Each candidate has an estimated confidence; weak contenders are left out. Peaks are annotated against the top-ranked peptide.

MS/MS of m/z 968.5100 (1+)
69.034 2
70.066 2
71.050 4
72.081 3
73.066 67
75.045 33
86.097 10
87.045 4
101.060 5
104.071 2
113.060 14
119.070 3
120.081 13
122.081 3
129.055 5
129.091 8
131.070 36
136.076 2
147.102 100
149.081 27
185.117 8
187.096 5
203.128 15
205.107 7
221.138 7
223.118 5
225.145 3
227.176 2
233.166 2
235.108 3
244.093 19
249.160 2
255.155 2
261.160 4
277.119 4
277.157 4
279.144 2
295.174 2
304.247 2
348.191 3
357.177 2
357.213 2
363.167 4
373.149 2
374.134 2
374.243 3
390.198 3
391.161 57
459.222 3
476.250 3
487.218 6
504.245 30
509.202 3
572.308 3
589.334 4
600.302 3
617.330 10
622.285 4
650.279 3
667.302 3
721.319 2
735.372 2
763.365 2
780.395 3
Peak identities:
m/z 72.081: imm V
m/z 86.097: imm L/I
m/z 120.081: imm F
m/z 136.076: imm Y
m/z 244.093: b2+
m/z 348.191: internal LYA
m/z 363.167: a3+
m/z 374.243: internal FIL
m/z 391.161: b3+
m/z 476.250: a4+
m/z 487.218: b4-NH3+
m/z 504.245: b4+
m/z 589.334: a5+
m/z 600.302: b5-NH3+
m/z 617.330: b5+
m/z 763.365: b6-NH3+
m/z 780.395: b6+
Putative peptide: NEFILYAV, probability 95%
Chemical formula: C47H69N9O13; Intensity explained: 29%; Backbone bonds with an ion: 5 of 7; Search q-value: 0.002; Species: Homo sapiens; Order not shown by the fragments: N1-E2, A7-V8

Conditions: Origin (species): Homo sapiens. Recorded for this sample: strain: HMy2.C1R transfected with HLA-B*40:02; material: B lymphoblastoid cells; extract: HLA class I-bound peptides (W6/32 immunoaffinity, acid elution). The peptides went into the measurement without being digested by a protease. Spectra were acquired by HCD fragmentation; the instrument was Q Exactive.